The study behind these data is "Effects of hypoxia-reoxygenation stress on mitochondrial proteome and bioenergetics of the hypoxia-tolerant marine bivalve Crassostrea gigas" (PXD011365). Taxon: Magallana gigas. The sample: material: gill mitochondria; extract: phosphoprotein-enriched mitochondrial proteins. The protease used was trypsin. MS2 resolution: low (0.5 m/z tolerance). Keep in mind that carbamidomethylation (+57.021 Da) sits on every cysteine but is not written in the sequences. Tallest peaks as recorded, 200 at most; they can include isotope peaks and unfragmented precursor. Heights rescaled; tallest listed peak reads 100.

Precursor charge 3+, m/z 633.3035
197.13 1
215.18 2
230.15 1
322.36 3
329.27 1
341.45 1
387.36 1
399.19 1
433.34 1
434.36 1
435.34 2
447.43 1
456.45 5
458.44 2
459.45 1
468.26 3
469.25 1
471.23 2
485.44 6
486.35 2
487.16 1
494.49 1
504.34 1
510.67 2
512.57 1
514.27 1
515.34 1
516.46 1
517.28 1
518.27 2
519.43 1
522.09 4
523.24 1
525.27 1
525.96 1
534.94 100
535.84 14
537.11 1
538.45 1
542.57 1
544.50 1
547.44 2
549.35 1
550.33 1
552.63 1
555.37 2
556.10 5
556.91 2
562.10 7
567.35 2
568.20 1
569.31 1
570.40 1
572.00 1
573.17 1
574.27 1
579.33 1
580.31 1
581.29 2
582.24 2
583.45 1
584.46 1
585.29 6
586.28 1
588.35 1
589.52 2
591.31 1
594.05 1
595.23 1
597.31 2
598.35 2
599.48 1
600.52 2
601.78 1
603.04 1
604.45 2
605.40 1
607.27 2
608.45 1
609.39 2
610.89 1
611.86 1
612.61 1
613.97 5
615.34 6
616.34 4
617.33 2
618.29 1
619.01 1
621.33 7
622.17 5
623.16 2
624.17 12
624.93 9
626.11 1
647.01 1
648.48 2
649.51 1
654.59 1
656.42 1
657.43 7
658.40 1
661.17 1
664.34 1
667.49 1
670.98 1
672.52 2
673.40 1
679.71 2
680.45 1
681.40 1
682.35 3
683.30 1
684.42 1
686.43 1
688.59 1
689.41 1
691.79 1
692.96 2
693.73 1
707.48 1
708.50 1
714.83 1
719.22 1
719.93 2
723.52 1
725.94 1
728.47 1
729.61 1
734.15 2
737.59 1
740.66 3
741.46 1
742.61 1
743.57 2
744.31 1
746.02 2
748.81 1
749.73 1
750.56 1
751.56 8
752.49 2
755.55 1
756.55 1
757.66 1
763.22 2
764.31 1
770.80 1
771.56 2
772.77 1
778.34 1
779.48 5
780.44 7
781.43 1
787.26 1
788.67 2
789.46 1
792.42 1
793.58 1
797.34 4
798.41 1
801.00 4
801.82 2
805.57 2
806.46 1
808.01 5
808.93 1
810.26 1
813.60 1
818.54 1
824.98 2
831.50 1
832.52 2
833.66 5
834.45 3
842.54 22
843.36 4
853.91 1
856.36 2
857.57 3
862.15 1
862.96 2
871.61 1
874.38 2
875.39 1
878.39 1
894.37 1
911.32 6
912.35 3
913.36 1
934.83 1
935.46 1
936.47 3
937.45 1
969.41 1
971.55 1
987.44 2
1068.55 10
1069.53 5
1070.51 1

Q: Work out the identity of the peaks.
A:
842.54  y15++
657.43  y11++
911.32  y7
585.29  b6
797.34  y6
912.35  y7 isotope
682.35  y5
567.35  b6-H2O
856.36  b9-H2O
215.18  b2
435.34  y3
692.96  y12++
798.41  y6 isotope
586.28  b6 isotope
683.30  y5 isotope
568.20  b6-H2O isotope

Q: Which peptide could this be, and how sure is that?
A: LTPTTASDSINDCSIFR
Est. probability: 0.99